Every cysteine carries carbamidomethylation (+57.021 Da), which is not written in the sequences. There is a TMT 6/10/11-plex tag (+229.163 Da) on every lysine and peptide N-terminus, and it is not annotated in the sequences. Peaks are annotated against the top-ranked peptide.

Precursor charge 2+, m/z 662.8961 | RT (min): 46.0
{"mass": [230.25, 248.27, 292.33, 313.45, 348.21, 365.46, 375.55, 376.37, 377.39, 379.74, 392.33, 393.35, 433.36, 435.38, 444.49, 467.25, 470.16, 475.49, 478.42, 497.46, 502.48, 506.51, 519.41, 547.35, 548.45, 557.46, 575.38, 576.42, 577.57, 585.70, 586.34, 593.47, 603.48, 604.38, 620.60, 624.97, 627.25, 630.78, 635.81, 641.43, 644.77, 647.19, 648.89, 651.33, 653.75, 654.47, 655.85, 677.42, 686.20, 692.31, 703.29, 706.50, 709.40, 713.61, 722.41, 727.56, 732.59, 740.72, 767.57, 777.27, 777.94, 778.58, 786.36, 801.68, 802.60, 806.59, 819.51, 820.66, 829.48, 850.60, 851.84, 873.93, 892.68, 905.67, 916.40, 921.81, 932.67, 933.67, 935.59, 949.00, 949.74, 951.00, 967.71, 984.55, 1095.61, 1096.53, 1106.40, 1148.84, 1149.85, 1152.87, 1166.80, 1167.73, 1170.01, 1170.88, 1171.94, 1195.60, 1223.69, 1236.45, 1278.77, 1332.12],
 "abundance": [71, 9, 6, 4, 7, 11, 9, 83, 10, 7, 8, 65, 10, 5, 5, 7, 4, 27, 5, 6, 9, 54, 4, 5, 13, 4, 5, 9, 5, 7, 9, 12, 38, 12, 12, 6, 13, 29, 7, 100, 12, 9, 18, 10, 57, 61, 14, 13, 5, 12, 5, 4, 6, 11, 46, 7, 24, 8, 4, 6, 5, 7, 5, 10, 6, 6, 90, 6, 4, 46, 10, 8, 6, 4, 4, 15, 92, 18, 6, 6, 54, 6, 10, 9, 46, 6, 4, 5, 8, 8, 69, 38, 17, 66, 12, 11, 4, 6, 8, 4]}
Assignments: y1 376.37; y2 475.49; y3 603.48; y4 732.59; y5 819.51; y6 932.67; b1 393.35; b2 506.51; b3 593.47; b4 722.41; b5 850.60; b6 949.74; b3-H2O 575.38; b3-NH3 576.42; a1 365.46; a2 478.42; prec-H2O²⁺ 653.75; y1 M+1 377.39; y3 M+1 604.38; y5 M+1 820.66; y6 M+1 933.67
Candidate sequences: {"YLSEQVK": "secure, 99%"}
PTMs: only the fixed ones | Formula: C55[13C]8H103N11[15N]2O17 | Calculated monoisotopic mass: 1323.7804 Da | Precursor mass error: -2.1 ppm | Intensity explained: 43% | Backbone bonds with an ion: 6 of 6 | Protein match: Ferritin heavy chain (Fth1, P09528) | Protein positions: 138-144 | Taxon: Mus musculus | Neutral mass: 1323.778 Da

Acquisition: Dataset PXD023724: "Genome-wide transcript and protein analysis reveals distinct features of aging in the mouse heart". Origin (species): Mus musculus. Experimental condition: strain: Diversity Outbred; material: heart; mixed in run: 10 mice of ages 6, 12 and 18 months, both sexes. The peptides result from digestion with trypsin. Fragmentation: CID; instrument: Orbitrap Fusion. The fragment scans are low resolution (about ±0.5 m/z).